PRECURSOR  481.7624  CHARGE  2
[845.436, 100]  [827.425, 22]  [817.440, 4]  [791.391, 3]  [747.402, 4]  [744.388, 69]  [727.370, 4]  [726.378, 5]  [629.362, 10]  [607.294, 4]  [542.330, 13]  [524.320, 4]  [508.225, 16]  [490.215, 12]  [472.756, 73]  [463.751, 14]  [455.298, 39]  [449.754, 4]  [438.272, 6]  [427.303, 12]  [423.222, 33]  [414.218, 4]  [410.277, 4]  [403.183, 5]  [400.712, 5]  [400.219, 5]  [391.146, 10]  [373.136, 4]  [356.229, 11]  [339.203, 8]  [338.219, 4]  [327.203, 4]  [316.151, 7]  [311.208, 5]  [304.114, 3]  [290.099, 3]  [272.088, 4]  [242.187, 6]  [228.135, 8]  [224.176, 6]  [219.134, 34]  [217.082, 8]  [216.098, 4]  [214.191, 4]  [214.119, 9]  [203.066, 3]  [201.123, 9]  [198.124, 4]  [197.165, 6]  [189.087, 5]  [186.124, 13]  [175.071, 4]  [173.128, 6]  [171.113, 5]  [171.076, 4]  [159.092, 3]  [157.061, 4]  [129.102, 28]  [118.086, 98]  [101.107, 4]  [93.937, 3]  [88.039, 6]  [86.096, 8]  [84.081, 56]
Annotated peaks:
118.086,y1 +V
219.134,y2 +T
508.225,y5 +SSD
607.294,y6 +V
242.187,b2 +KL
356.229,b3 +N
455.298,b4 +V
542.330,b5 +S
629.362,b6 +S
744.388,b7 +D
845.436,b8 +T
423.222,b8^2
201.123,y2-H2O
316.151,y3-H2O
403.183,y4-H2O
490.215,y5-H2O
224.176,b2-H2O
338.219,b3-H2O
339.203,b3-NH3
438.272,b4-NH3
524.320,b5-H2O
726.378,b7-H2O
827.425,b8-H2O
414.218,b8-H2O^2
101.107,a1
214.191,a2
427.303,a4
817.440,a8
472.756,precursor-H2O^2
157.061,int SS-H2O
175.071,int SS
186.124,int NV-CO
189.087,int DT-CO
203.066,int SD
214.119,int NV
217.082,int DT
228.135,int LN
272.088,int SSD-H2O
290.099,int SSD
304.114,int SDT
327.203,int LNV
391.146,int SSDT
84.081,immonium K-NH3
86.096,immonium L/I
88.039,immonium D
Candidates, best first:
  KLNVSSDTV (confidence 99%)
Modifications: none | Molecular formula: C40H71N11O16 | Theoretical neutral mass: 961.5080 Da | Precursor mass error: +2.3 ppm | Matched intensity: 87% | Bonds covered: 7 of 8

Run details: The material is from Homo sapiens. The sample: run type: fraction series; strain: SK-N-MC expressing HLA-A*02:01; material: cells; health: Ewing sarcoma; treatment: interferon gamma; dose: 100 IU/mL; time: 24 h; extract: HLA class I peptides (bb7.2 immunoprecipitation); fraction: 2. The samples were not digested with a protease. Spectra from Orbitrap Fusion, fragmentation method HCD.